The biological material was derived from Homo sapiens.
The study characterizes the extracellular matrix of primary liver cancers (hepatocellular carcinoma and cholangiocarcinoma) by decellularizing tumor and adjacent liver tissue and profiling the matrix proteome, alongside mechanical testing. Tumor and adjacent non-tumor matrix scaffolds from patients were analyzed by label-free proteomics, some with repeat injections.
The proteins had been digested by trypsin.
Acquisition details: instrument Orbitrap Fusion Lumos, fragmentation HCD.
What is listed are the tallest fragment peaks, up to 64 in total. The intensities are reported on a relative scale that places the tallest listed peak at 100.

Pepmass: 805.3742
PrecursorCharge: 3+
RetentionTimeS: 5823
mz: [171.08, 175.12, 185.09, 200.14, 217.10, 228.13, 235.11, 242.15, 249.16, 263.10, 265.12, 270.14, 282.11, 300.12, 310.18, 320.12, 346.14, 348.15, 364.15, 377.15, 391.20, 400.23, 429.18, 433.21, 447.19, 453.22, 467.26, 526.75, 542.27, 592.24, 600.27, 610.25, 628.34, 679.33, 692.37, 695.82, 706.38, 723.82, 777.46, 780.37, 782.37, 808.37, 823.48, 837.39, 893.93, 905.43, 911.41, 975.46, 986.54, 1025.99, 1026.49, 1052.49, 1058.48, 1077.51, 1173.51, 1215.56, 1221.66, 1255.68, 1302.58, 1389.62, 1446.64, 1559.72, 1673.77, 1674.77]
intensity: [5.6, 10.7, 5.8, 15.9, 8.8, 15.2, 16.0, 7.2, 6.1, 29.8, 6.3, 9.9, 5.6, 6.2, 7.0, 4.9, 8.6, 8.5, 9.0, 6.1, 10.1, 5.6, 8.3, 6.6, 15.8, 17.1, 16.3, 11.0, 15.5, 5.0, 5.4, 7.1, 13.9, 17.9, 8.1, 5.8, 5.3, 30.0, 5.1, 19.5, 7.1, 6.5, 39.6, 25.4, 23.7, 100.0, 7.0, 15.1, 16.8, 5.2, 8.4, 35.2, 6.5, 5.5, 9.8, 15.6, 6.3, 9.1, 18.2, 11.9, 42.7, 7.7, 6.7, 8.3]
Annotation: y1 at 175.12 | y4 at 542.27 | y5 at 679.33 | y6 at 808.37 | y7 at 905.43 | y7²⁺ at 453.22 | y8 at 1052.49 | y8²⁺ at 526.75 | y9 at 1215.56 | y10 at 1302.58 | y11 at 1389.62 | y12 at 1446.64 | y12²⁺ at 723.82 | y13 at 1559.72 | y13²⁺ at 780.37 | y14 at 1673.77 | y14²⁺ at 837.39 | y15²⁺ at 893.93 | y16²⁺ at 975.46 | y17²⁺ at 1025.99 | b2 at 263.10 | b3 at 364.15 | b3-H2O at 346.14 | b4-H2O at 447.19 | b5-H2O at 610.25 | a2 at 235.11 | internal IN-CO at 200.14 | internal IN at 228.13 | internal TY at 265.12 | internal YIN at 391.20 | y17²⁺ 13C at 1026.49 | y14 13C at 1674.77
Best candidate: FN[Deamidated]TTYINIGSSYFPEHGYFR
Estimated confidence: 0.98
Other possibilities: n/a
Elemental formula: C114H152N26O33
Theoretical neutral mass: 2413.1015 Da
Mass error: -0.3 ppm
Cleavages seen: 16 of 19
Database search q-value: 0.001
Source protein: Multimerin-2 (MMRN2, Q9H8L6)
Neutral mass: 2413.101 Da